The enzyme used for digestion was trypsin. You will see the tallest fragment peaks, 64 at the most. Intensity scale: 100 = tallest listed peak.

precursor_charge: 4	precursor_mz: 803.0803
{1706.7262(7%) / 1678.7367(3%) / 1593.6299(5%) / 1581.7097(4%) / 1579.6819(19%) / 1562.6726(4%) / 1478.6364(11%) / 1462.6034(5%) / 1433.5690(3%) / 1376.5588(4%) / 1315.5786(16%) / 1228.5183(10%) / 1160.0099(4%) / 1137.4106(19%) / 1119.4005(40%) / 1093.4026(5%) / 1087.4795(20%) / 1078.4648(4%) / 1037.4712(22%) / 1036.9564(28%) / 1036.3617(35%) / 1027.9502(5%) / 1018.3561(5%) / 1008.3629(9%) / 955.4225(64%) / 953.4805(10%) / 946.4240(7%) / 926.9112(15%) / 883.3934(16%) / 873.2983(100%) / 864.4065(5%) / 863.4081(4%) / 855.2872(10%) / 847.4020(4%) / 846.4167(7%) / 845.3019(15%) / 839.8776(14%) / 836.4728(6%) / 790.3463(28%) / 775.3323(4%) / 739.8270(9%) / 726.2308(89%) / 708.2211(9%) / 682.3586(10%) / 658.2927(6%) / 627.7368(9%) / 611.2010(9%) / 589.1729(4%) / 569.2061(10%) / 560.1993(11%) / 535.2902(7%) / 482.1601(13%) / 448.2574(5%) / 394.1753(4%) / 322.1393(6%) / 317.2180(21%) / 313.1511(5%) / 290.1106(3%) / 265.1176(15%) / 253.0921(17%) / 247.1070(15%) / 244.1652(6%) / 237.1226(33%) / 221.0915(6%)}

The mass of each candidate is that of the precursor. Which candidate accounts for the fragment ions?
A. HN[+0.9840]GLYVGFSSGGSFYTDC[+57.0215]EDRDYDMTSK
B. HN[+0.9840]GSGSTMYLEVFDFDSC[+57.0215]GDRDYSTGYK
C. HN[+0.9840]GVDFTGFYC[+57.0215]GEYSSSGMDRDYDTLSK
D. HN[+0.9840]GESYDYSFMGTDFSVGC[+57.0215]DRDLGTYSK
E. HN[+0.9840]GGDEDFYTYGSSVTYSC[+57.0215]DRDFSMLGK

Answer: E

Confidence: 95%
Fragment ions: int. YG at 221.09 | int. YT-CO at 237.12 | int. YT-H2O at 247.11 | b2 at 253.09 | int. YT at 265.12 | y3 at 317.22 | int. TYG at 322.14 | y4 at 448.26 | b5 at 482.16 | y5 at 535.29 | b10-H2O(2+) at 560.20 | b10(2+) at 569.21 | b6 at 611.20 | y11(2+) at 658.29 | y6 at 682.36 | b7-H2O at 708.22 | b7 at 726.23 | y12(2+) at 739.83 | y13(2+) at 790.35 | y14(2+) at 839.88 | a8 at 845.30 | b8-H2O at 855.29 | b8 at 873.30 | y15(2+) at 883.39 | y16(2+) at 926.91 | y17-H2O(2+) at 946.42 | y8 at 953.48 | y17(2+) at 955.42 | a9 at 1008.36 | b9-H2O at 1018.36 | y18-H2O(2+) at 1027.95 | b9 at 1036.36 | y18(2+) at 1036.96 | y19-H2O(2+) at 1078.46 | y19(2+) at 1087.48 | b10-H2O at 1119.40 | b10 at 1137.41 | y20-H2O(2+) at 1160.01 | y11 at 1315.58 | y12 at 1478.64 | y13-NH3 at 1562.67 | y13 at 1579.68 | y14 at 1678.74